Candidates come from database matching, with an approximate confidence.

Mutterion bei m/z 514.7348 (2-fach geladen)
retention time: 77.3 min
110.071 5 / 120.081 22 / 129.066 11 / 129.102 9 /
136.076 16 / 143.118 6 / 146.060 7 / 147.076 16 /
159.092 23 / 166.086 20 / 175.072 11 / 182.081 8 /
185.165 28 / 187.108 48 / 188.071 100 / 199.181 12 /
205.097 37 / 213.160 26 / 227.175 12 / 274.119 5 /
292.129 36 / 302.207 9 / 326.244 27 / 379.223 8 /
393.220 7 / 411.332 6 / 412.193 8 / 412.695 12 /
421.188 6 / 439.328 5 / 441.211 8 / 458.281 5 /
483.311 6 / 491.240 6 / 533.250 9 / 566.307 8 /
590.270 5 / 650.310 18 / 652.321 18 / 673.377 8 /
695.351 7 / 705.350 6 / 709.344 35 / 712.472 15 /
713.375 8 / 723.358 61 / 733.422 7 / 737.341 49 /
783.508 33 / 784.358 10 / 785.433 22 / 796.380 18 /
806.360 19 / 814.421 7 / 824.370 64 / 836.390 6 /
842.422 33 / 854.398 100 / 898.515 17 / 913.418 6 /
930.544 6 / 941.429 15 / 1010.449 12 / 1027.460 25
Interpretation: SSMARGFSW (0.99)
PTMs: none; Formula: C45H65N13O13S; Theoretical neutral mass: 1027.4546 Da; Bonds covered: 8 of 8; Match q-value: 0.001; From protein: Amine oxidase [copper-containing] 3 (AOC3, Q16853); Protein positions: 619-627; Organism: Homo sapiens; Observed mass: 1027.455 Da
What each peak is:
mz,ion
120.081,imm. F
147.076,a2+
159.092,imm. W
175.072,b2+
205.097,y1+
274.119,y2-H2O+
292.129,y2+
421.188,y3-H2O+
533.250,b5+
590.270,b6+
652.321,y5+
705.350,y6-H2O+
709.344,a7+
723.358,y6+
737.341,b7+
796.380,a8+
806.360,b8-H2O+
824.370,b8+
836.390,y7-H2O+
854.398,y7+
941.429,y8+

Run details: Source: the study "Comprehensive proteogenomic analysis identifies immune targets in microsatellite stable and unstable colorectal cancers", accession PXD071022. The sample was prepared from Homo sapiens. Sample details: material: primary tumor tissue (colon); clinical group: colorectal adenocarcinoma; extract: HLA class I peptides (W6/32 immunoprecipitation). Peptides analyzed as is, no protease digest. The measurements were made on Orbitrap Ascend.